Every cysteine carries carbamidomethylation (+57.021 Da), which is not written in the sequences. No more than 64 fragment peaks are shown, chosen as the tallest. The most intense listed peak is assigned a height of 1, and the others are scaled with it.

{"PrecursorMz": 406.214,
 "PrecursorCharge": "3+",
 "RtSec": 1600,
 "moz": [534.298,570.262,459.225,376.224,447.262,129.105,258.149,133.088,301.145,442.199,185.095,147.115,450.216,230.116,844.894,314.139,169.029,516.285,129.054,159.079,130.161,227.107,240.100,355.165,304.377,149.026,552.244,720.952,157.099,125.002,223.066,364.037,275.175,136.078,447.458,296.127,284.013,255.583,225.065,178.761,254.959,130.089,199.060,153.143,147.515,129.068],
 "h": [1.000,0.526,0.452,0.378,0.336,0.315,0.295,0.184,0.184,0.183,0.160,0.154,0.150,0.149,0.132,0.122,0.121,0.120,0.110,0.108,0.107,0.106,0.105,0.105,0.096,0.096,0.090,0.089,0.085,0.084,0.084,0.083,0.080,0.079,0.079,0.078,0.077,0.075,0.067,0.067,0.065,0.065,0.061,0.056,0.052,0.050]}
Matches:
1. SPEQQLSATQK: 0.99
PTMs: none; Elemental formula: C50H85N15O20; Monoisotopic mass: 1215.6095 Da; Explained intensity: 61%; Bonds covered: 9 of 10; Source protein: Importin subunit alpha-5 (KPNA1, P52294); Protein positions: 95-105; Organism: Homo sapiens; Observed mass: 1215.620 Da; Stretches of unproven order: S1-P2
Peak labels: 147.115 is y1, 275.175 is y2, 376.224 is y3, 447.262 is y4, 534.298 is y5, 185.095 is b2, 314.139 is b3, 442.199 is b4, 570.262 is b5, 129.105 is y1-H2O, 130.089 is y1-NH3, 258.149 is y2-NH3, 516.285 is y5-H2O, 296.127 is b3-H2O, 552.244 is b5-H2O, 157.099 is a2, 159.079 is int. SA, 227.107 is int. PE, 230.116 is int. TQ, 355.165 is int. PEQ

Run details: Organism of origin: Homo sapiens. The digestion used trypsin. The peptide ions were fragmented by HCD.